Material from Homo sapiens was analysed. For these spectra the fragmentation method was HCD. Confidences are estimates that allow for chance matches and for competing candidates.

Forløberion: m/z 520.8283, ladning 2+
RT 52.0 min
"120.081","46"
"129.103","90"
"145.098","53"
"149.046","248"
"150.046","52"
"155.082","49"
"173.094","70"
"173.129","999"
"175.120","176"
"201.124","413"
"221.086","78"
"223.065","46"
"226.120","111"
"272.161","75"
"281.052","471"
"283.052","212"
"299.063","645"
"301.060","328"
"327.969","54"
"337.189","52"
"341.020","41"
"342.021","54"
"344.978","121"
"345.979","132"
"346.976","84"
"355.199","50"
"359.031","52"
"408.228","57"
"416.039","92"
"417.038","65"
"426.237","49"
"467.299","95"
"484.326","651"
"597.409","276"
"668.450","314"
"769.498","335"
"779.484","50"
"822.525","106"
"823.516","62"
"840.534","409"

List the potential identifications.
  SLATALPVLR 99%

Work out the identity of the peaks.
{"145.10": "int AT-28", "155.08": "int AT-18", "173.09": "int AT", "173.13": "a2", "175.12": "y1", "201.12": "b2", "272.16": "b3", "355.20": "b4-18", "426.24": "b5-18", "467.30": "y4-17", "484.33": "y4", "597.41": "y5", "668.45": "y6", "769.50": "y7", "822.53": "y8-18", "840.53": "y8"}

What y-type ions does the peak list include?
y1, y4, y5, y6, y7 and y8.

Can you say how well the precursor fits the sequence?
Since the calculated m/z is 520.8268, the error works out to +2.9 ppm.

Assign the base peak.
The annotation at m/z 173.129 is a2, which stands for the first 2 residues (SL), charge 1+, minus CO.

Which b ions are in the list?
b2 and b3.